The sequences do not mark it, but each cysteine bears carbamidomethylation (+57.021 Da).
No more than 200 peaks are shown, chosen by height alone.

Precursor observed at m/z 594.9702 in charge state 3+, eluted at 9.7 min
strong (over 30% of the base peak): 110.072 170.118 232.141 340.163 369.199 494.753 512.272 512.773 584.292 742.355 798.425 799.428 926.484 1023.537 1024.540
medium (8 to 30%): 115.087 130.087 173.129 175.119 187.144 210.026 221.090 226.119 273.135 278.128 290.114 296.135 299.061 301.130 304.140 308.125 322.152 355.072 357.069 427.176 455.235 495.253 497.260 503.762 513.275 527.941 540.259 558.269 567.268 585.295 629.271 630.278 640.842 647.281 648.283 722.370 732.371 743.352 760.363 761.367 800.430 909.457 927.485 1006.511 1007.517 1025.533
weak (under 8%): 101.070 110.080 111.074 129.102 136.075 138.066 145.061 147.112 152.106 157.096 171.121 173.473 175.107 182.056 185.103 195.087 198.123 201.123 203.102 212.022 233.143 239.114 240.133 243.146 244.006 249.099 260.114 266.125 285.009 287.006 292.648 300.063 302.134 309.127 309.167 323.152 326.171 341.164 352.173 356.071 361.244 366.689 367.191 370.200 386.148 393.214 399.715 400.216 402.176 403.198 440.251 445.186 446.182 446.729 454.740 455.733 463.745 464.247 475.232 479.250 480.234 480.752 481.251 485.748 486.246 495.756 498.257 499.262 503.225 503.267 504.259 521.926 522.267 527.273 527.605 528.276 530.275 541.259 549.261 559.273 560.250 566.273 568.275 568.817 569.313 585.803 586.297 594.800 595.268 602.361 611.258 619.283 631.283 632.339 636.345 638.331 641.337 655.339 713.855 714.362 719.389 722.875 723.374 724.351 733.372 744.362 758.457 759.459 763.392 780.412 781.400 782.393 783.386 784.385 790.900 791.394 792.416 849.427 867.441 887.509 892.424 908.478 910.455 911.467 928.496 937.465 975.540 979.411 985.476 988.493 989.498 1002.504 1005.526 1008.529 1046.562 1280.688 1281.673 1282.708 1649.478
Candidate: TTHYGSLPQK(hib)SQHGR (probable)
PTMs: hydroxyisobutyrylation on K10; Chemical formula: C76H119N25O25; Calculated monoisotopic mass: 1781.8809 Da; Precursor error: +4.4 ppm; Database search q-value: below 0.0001; Protein match: Myelin basic protein (Mbp, P04370); Location: 196-210; Organism: Mus musculus
Labelled peaks:
Q immonium 101.070
H immonium 110.072
H immonium M+1 111.074
Y immonium 136.075
int(GS) 145.061
int(SL-CO) 173.129
a2 175.107
y1 175.119
y3^2 185.103
int(HG) 195.087
int(PQ-CO) 198.123
int(SL) 201.123
b2 203.102
int(PQ) 226.119
y2 232.141
y2 M+1 233.143
int(TH) 239.114
int(QH) 266.125
int(HY-CO) 273.135
int(YGS-H2O) 290.114
y5^2 292.648
int(HY) 301.130
int(HY) M+1 302.134
int(YGS) 308.125
int(YGS) M+1 309.127
b3-H2O 322.152
b3-H2O M+1 323.152
b3 340.163
b3 M+1 341.164
y3-NH3 352.173
y3 369.199
y3 M+1 370.200
y6^2 399.715
y6^2 M+1 400.216
int(THY) 402.176
int(PQK(hib)) 440.251
int(HYGS) 445.186
y7-H2O^2 454.740
y7-NH3^2 455.235
y7-NH3^2 M+1 455.733
y7^2 463.745
y7^2 M+1 464.247
a4 475.232
y4-H2O 479.250
y4-NH3 480.234
y4 497.260
b4 503.225
y8-H2O^2 503.267
y8-NH3^2 503.762
y8-NH3^2 M+1 504.259
y8^2 512.272
y8^2 M+1 512.773
y8^2 M+2 513.275
y13^3 527.605
y13^3 M+1 527.941
y13^3 M+2 528.276
b5 560.250
y5-H2O 566.273
y5-NH3 567.268
y5-NH3 M+1 568.275
y9^2 568.817
y5 584.292
y5 M+1 585.295
y5 M+2 586.297
a6 619.283
b6-H2O 629.271
b6-H2O M+1 630.278
b6-H2O M+2 631.283
y11^2 640.842
b6 647.281
b6 M+1 648.283
int(PQK(hib)SQ) 655.339
y12-NH3^2 713.855
y12^2 722.370
y12^2 M+1 722.875
y12^2 M+2 723.374
a7 732.371
a7 M+1 733.372
b7-H2O 742.355
b7-H2O M+1 743.352
b7-H2O M+2 744.362
b7 760.363
b7 M+1 761.367
y6-H2O 780.412
y6-NH3 781.400
y13-NH3^2 782.393
y13^2 790.900
y6 798.425
y6 M+1 799.428
y6 M+2 800.430
y7-H2O 908.478
y7-NH3 909.457
y7-NH3 M+1 910.455
y7 926.484
y7 M+1 927.485
y7 M+2 928.496
b9 985.476
y8-H2O 1005.526
y8-NH3 1006.511
y8-NH3 M+1 1007.517
y8-NH3 M+2 1008.529
y8 1023.537
y8 M+1 1024.540
y11 1280.688

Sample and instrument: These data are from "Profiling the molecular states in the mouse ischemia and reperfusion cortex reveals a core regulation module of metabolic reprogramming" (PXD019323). This sample is of Mus musculus origin. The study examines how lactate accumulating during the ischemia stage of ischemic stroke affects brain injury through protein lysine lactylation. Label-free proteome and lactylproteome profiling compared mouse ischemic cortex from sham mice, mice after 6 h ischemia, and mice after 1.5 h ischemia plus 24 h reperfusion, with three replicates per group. Proteolytic enzyme: trypsin. MS/MS on Q Exactive Plus, fragmentation by HCD.